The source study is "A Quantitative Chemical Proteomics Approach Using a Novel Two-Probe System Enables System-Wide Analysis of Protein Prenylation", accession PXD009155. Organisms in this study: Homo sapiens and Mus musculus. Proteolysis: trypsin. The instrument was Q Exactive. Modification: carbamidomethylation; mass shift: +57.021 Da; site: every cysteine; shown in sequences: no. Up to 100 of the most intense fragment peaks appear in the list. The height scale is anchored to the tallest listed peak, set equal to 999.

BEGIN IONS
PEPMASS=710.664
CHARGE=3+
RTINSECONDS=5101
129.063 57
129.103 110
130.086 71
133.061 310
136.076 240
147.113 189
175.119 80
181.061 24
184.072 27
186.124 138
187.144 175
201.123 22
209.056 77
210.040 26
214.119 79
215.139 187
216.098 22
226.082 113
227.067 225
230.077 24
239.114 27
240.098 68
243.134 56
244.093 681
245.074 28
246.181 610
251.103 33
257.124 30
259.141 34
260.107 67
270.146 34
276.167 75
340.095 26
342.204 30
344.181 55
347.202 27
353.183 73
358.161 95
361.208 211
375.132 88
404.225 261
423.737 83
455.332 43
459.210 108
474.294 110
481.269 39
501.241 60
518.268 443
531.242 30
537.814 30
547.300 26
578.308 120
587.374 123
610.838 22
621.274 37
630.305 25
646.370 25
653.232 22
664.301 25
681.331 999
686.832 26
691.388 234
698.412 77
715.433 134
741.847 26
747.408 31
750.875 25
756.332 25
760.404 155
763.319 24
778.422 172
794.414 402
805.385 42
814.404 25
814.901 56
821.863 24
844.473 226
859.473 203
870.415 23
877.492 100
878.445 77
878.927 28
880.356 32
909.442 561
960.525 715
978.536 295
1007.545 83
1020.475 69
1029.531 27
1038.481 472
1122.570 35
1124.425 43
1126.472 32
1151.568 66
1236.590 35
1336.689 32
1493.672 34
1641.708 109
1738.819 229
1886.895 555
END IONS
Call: no peptide assigned